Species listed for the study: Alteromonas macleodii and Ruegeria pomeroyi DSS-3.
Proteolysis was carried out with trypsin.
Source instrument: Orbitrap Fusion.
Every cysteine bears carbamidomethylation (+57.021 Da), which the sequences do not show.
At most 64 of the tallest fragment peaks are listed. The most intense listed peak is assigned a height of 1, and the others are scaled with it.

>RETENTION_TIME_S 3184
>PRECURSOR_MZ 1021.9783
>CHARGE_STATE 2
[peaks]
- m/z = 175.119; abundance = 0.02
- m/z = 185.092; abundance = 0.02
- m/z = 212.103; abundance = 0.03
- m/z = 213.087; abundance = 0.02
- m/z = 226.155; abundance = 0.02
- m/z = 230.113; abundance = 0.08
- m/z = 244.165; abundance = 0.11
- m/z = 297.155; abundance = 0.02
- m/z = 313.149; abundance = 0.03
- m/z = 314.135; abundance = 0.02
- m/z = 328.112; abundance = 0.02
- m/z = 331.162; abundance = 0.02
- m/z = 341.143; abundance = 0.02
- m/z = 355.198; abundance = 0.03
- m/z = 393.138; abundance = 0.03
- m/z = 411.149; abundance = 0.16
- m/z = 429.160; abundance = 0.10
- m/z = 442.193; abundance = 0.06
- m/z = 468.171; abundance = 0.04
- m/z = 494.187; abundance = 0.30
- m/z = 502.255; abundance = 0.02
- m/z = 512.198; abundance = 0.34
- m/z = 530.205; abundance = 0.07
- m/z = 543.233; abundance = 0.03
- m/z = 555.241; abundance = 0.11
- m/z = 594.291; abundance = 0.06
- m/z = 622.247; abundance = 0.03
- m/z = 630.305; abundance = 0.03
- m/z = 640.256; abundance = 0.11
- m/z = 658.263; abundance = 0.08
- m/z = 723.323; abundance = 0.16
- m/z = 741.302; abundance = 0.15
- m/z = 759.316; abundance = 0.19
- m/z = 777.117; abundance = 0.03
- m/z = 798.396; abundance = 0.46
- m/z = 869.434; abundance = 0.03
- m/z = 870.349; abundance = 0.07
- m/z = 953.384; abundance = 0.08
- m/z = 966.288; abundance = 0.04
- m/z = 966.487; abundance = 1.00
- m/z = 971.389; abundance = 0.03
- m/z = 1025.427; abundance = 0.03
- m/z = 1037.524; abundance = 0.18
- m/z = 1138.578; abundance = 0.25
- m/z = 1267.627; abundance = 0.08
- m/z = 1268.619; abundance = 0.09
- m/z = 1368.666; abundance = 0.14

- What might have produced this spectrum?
  QDTTTQTETAPAPAQEEPK
Estimated probability: 85%
Competing matches: QTDTTQTETAPAPAQEEPK, 10%
Two adjacent residues could be the other way round.

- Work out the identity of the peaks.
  {"212.103": "internal TQ-18", "226.155": "y2-18", "230.113": "internal TQ", "244.165": "y2", "297.155": "internal PAQ", "313.149": "internal TTQ-18", "328.112": "b3-17", "331.162": "internal TTQ", "355.198": "y3-18", "429.160": "b4-17", "502.255": "y4", "530.205": "b5-17", "555.241": "internal PAQEE", "594.291": "internal PAPAQE", "630.305": "y5", "658.263": "b6-17", "759.316": "b7-17", "798.396": "y7", "869.434": "y8", "966.487": "y9", "1037.524": "y10", "1138.578": "y11", "1267.627": "y12", "1368.666": "y13"}

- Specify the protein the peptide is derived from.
  Invasion associated family protein (SPO1933, Q5LS37, Ruegeria pomeroyi), residues 38 to 56.

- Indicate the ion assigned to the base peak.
  The peak at m/z 966.487 is the ion y9, which here means the last 9 residues (PAPAQEEPK), charge 1+.

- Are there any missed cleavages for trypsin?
  It has none.

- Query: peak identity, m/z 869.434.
  It is y8 at m/z 869.434: the last 8 residues (APAQEEPK), charge 1+.